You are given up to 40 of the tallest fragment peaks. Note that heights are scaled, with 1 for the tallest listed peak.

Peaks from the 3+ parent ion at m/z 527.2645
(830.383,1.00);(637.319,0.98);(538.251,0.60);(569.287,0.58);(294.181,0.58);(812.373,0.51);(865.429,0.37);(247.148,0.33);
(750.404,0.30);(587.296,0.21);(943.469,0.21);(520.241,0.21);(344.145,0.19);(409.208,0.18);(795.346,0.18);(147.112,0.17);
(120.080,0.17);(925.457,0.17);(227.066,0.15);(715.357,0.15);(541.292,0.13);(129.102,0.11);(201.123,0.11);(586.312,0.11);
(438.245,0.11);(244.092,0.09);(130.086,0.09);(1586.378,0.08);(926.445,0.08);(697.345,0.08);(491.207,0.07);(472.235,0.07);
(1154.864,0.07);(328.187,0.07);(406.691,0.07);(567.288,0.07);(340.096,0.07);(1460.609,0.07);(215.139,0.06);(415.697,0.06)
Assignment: ELRGMQDLVEDFK
Assignment confidence: secure, 99%
Theoretical neutral mass: 1578.7712 Da | Cleavages seen: 8 of 12 | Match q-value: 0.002 | Organism: Homo sapiens | Residues the ladder does not order: E1-M5
Fragment annotation: 120.08 -> immonium F; 129.10 -> y1-H2O; 130.09 -> y1-NH3; 147.11 -> y1; 215.14 -> a2; 244.09 -> int(QD); 294.18 -> y2; 328.19 -> int(DLV); 344.15 -> int(VED); 406.69 -> b7-H2O++; 409.21 -> y3; 415.70 -> b7++; 438.25 -> b4-H2O; 472.24 -> b8++; 520.24 -> y4-H2O; 538.25 -> y4; 569.29 -> b5-H2O; 587.30 -> b5; 637.32 -> y5; 697.35 -> b6-H2O; 715.36 -> b6; 750.40 -> y6; 812.37 -> b7-H2O; 830.38 -> b7; 865.43 -> y7; 925.46 -> b8-H2O; 926.45 -> b8-NH3; 943.47 -> b8

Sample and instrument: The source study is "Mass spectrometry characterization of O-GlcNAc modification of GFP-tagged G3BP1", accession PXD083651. Organisms in this study: Homo sapiens and Rattus norvegicus. Adenoviral EGFP-G3BP1 in H9c2 cells, GFP-Trap immunoprecipitation, SDS-PAGE, excised ~79 kDa doublet (bands a-b), in-gel trypsin digestion, C18 desalting; nanoLC on Orbitrap Fusion Lumos, data-dependent HCD-triggered EThcD (HexNAc oxonium ion triggered). Recorded for this sample: strain: H9c2; material: cardiomyoblast cells, GFP-Trap eluate gel band; genotype: overexpression of human EGFP-G3BP1 (adenovirus); dose: MOI 50; time: 24 h after transduction; medium: DMEM with 10% fetal bovine serum; extract: GFP-Trap pull-down, in-gel trypsin digest; fraction: gel bands a-b (~79 kDa doublet). The proteins were cleaved with trypsin. Which instrument and fragmentation? Orbitrap Fusion Lumos and HCD.